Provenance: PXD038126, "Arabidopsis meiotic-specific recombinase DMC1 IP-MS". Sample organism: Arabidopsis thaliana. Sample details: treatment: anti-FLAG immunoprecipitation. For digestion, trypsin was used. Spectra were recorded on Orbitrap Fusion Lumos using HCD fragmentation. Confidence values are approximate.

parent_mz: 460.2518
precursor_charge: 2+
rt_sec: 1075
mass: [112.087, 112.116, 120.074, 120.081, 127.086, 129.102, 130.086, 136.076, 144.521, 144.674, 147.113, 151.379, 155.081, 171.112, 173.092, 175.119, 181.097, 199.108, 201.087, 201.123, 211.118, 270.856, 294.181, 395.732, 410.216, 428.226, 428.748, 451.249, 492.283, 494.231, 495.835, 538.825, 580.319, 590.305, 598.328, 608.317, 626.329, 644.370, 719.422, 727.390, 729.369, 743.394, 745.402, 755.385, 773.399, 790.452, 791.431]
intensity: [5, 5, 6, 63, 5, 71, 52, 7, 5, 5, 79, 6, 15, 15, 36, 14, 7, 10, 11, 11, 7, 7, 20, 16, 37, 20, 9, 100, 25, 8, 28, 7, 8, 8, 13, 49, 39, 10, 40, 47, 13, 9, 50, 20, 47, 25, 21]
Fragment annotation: y1 = 147.11, y2 = 294.18, y4 = 492.28, y6 = 719.42, y7 = 790.45, y7++ = 395.73, b2 = 201.09, b4 = 428.23, b6 = 626.33, b7 = 773.40, y1-H2O = 129.10, y1-NH3 = 130.09, b4-H2O = 410.22, b6-H2O = 608.32, b7-H2O = 755.39, a2 = 173.09, a6 = 598.33, a7 = 745.40, prec-H2O++ = 451.25, internal-PT-CO = 171.11, internal-PT-H2O = 181.10, internal-PT = 199.11, R-NH3 immonium = 112.09, F immonium = 120.08
Best match: EAARPTFK
Reliability: 99%
Alternatives: none in contention
Mods: none; Elemental formula: C41H66N12O12; Mass error: -3.6 ppm; Matched intensity: 76%; Backbone bonds with an ion: 5 of 7; Measured neutral mass: 918.489 Da